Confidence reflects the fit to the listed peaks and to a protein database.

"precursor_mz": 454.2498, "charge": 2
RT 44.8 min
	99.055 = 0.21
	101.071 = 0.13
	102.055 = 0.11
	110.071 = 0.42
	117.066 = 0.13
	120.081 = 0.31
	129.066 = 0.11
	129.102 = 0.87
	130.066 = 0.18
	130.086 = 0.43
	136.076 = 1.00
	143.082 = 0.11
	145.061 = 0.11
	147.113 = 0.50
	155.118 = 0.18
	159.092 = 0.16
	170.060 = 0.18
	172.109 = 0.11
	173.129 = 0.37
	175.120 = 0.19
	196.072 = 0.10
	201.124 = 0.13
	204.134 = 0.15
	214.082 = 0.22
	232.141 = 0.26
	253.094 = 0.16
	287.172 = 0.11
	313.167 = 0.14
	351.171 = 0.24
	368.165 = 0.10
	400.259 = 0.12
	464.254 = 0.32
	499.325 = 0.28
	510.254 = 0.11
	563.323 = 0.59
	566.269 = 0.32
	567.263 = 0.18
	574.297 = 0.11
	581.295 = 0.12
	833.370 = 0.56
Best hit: GSSIVLM[Oxidation]GK
Estimated confidence: very high
Next best: none in contention
Mods: oxidation on M7 | Molecular formula: C38H70N10O13S | Calculated mass: 906.4845 Da | Precursor error: +0.7 ppm | Stretches of unproven order: G1-S2, S3-I4
Explained peaks:
m/z 129.102: y1-H2O
m/z 563.323: y5
m/z 147.113: y1
m/z 130.086: y1-NH3
m/z 464.254: y4
m/z 499.325: y5-CH4SO
m/z 351.171: y3
m/z 214.082: b3-H2O
m/z 204.134: y2
m/z 117.066: a2
m/z 400.259: y4-CH4SO
m/z 145.061: b2
m/z 287.172: y3-CH4SO

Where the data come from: Taxonomy: Bombyx mori. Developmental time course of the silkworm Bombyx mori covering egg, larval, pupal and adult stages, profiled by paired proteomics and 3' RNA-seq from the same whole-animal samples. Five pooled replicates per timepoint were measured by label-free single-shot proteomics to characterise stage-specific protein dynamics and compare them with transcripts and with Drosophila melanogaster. Sample conditions: material: whole animal; time: egg, freshly laid (white); stage: egg. Enzyme used for proteolysis: trypsin. Peptides were fragmented with HCD and the spectra were recorded on Orbitrap Exploris 480.